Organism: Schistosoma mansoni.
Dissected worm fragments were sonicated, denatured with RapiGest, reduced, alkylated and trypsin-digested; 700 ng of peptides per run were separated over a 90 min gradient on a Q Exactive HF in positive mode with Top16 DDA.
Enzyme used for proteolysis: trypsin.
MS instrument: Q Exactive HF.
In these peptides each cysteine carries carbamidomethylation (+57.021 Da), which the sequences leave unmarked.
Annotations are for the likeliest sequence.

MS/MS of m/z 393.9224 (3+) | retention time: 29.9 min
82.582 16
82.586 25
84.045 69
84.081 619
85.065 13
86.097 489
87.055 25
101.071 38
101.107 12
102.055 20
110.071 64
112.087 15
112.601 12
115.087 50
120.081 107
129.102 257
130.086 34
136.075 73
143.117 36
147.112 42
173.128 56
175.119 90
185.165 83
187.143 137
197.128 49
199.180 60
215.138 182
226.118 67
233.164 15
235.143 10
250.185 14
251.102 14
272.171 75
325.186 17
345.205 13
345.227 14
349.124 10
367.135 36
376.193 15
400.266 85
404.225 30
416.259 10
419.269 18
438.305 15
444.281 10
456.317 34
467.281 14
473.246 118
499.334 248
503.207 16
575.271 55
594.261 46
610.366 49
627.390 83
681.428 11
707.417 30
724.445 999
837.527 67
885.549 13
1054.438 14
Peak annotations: y1 at 175.119, y2 at 272.171, y3 at 400.266, y4 at 499.334, y5 at 627.390, y6 at 724.445, y7 at 837.527, y7(2+) at 419.269, b4 at 456.317, b6 at 681.428, y5-17 at 610.366, y6-17 at 707.417, b4-18 at 438.305, a1 at 101.107, internal-TL-28 at 187.143, internal-TL-18 at 197.128, internal-TL at 215.138, internal-PQ at 226.118, internal-PQV at 325.186, Q-17 immonium at 84.045, K-17 immonium at 84.081, L/I immonium at 86.097, Q immonium at 101.071, R-17 immonium at 112.087
Proposed peptide: KTLIPQVKPR
Match probability: 0.99
Modified residues: none
Calculated monoisotopic mass: 1178.7499 Da
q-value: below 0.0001
Protein match: Putative 60s ribosomal protein L3 (A0A3Q0KFH7)
Protein positions: 365-374
Organism: Schistosoma mansoni
Precursor neutral mass: 1178.745 Da